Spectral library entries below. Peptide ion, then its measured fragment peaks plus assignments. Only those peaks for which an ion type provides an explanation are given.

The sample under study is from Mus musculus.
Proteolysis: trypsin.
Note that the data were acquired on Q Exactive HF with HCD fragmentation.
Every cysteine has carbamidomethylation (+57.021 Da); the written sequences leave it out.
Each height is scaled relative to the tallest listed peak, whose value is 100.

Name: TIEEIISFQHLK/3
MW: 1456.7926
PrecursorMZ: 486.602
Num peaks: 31
120.080 35 immonium F
129.102 21 y1-H2O+
130.086 13 y1-NH3+
147.112 22 y1+
173.127 3 internal IS-CO
183.112 2 internal IS-H2O
187.143 100 a2+
197.128 5 b2-H2O+
199.179 13 internal II-CO
201.122 13 internal IS
215.138 19 b2+
225.121 3 internal IE-H2O
227.172 4 internal II
231.097 16 internal EE-CO
235.106 2 internal SF
241.080 8 internal EE-H2O
243.133 5 internal IE
251.148 9 internal HL
259.091 29 internal EE
260.195 11 y2+
326.169 4 b3-H2O+
344.180 3 b3+
354.164 4 internal IEE-H2O
372.173 12 internal IEE
397.255 15 y3+
473.225 3 b4+
500.222 8 internal SFQH
525.305 4 y4+
672.383 4 y5+
759.407 21 y6+
872.489 12 y7+
Estimated confidence: very strong, 99%